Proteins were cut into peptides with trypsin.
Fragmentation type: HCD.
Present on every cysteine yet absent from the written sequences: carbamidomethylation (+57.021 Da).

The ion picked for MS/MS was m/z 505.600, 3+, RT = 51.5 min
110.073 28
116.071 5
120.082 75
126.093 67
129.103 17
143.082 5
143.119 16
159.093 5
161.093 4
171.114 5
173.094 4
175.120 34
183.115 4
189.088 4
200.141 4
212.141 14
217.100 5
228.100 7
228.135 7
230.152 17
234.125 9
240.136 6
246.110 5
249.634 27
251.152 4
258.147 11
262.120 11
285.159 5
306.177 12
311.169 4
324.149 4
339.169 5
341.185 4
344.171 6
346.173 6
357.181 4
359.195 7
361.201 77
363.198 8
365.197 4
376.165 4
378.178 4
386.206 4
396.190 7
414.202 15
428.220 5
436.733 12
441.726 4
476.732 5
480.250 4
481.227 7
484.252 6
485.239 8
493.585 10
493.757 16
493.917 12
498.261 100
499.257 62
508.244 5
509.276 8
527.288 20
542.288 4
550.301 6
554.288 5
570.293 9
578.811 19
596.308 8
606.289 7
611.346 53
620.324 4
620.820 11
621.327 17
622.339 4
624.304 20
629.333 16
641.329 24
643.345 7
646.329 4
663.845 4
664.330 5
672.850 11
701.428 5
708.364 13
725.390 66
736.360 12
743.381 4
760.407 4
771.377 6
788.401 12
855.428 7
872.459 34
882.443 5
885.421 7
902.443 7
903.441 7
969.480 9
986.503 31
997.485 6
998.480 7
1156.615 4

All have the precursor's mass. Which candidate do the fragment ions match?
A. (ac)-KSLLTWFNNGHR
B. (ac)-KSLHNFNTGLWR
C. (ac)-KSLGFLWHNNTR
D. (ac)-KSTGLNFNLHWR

(D)
How many b and y ions does each candidate match? 5 for A, 7 for B, 7 for C and 22 for D.

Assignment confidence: 0.90
Matched peaks:
imm. H 110.073
imm. F 120.082
a(1) 143.119
imm. W 159.093
int(ST-CO) 161.093
b(1) 171.114
y(1) 175.120
int(ST) 189.088
int(LN-CO) 200.141
int(STG-H2O) 228.100
int(LN) 228.135
a(2) 230.152
int(NF-CO) 234.125
b(2)-H2O 240.136
int(STG) 246.110
y(3)^2 249.634
int(LH) 251.152
b(2) 258.147
int(NF) 262.120
int(GLN) 285.159
y(4)^2 306.177
int(HW) 324.149
b(3)-H2O 341.185
y(2)-NH3 344.171
b(3) 359.195
y(2) 361.201
y(5)^2 363.198
int(NLH) 365.197
int(NFN) 376.165
y(9)^3 386.206
y(6)-NH3^2 428.220
y(6)^2 436.733
y(3)-H2O 480.250
y(7)-NH3^2 485.239
y(7)^2 493.757
y(3) 498.261
b(9)^2 509.276
y(8)^2 550.301
y(9)-NH3^2 570.293
y(9)^2 578.811
y(4) 611.346
y(10)-H2O^2 620.324
y(10)-NH3^2 620.820
y(10)^2 629.333
b(6) 643.345
y(11)-H2O^2 663.845
y(11)-NH3^2 664.330
y(11)^2 672.850
y(5)-NH3 708.364
y(5) 725.390
y(6)-NH3 855.428
y(6) 872.459
y(7)-NH3 969.480
y(7) 986.503
y(9) 1156.615